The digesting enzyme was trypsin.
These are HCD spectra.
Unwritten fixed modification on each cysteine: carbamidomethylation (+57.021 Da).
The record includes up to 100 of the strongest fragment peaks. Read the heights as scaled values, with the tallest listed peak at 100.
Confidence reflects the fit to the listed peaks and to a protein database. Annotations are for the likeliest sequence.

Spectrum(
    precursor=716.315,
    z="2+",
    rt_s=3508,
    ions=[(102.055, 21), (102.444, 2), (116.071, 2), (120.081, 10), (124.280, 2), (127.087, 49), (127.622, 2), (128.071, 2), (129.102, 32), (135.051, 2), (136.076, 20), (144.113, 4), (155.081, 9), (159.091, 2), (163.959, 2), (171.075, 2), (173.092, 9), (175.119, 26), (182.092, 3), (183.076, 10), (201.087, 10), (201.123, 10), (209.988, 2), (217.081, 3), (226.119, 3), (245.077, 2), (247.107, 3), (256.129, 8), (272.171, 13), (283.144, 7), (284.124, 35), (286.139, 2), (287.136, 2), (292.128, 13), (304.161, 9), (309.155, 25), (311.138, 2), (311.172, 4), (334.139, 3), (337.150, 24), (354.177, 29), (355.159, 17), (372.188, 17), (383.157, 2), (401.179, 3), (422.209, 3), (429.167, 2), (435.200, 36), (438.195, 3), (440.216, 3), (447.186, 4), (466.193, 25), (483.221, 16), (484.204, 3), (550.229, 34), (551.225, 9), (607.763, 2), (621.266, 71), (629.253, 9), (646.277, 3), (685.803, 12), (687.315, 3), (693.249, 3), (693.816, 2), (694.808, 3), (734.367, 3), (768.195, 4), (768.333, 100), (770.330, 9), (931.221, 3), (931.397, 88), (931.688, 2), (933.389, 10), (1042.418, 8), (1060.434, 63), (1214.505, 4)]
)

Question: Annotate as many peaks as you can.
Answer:
175.12 → y1 +R
304.16 → y2 +E
435.20 → y3 +M
550.23 → y4 +D
621.27 → y5 +A
311.14 → y5^2
768.33 → y6 +F
931.40 → y7 +Y
1060.43 → y8 +E
201.09 → b2 +EA
372.19 → b3 +K[Carbamyl]
629.25 → b10^2
287.14 → y2-17
1214.51 → y9-17
607.76 → y9-17^2
183.08 → b2-18
354.18 → b3-18
355.16 → b3-17
483.22 → b4-18
484.20 → b4-17
646.28 → b5-18
102.06 → a1
173.09 → a2
334.14 → int(FAD)
120.08 → imm F
136.08 → imm Y

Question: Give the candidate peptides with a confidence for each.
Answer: EAK[Carbamyl]EYFADMER
Match probability: 95%

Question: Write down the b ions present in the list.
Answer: b2, b3 and b10.